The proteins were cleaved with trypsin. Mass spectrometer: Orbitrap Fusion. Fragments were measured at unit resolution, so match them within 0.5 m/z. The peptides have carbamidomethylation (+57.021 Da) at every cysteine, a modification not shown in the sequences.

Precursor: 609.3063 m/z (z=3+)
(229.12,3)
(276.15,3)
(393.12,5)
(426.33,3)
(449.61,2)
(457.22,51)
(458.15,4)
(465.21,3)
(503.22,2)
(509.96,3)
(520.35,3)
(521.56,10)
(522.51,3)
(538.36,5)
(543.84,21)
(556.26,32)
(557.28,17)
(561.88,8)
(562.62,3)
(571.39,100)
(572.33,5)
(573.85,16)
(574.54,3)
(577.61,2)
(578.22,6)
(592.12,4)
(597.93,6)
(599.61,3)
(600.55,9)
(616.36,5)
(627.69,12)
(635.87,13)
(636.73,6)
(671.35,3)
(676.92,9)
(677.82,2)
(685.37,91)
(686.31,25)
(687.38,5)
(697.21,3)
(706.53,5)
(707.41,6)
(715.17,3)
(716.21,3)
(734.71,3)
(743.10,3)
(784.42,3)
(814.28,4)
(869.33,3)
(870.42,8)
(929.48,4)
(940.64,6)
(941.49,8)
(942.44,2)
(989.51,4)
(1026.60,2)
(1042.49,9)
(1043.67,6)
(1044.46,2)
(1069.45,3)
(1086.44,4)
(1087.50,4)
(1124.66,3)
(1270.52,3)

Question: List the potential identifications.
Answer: QNVTIDEQNVEVPNAR (secure, 99%)

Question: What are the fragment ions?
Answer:
| m/z | ion |
|---|---|
| 457.22 | y4 |
| 685.37 | y6 |
| 784.42 | y7 |
| 1026.60 | y9 |
| 578.22 | y10^2 |
| 671.35 | b6 |
| 1042.49 | b9 |
| 521.56 | b9^2 |
| 571.39 | b10^2 |
| 556.26 | y5 or b5 |
| 635.87 | b11^2 or y11^2 |
| 458.15 | y4+i |
| 686.31 | y6+i |
| 1043.67 | b9+i |

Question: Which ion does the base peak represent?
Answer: m/z 571.39 is b10^2: the first 10 residues (QNVTIDEQNV), charge 2+.

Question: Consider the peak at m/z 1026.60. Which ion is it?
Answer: The peak at m/z 1026.60 is y9: the last 9 residues (QNVEVPNAR), charge 1+.

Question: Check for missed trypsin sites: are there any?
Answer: Zero.

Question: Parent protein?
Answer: G5 domain-containing protein (B2M23_10575, A0AAC9W3D7), residues 182 to 197 (shared; other genes: 1).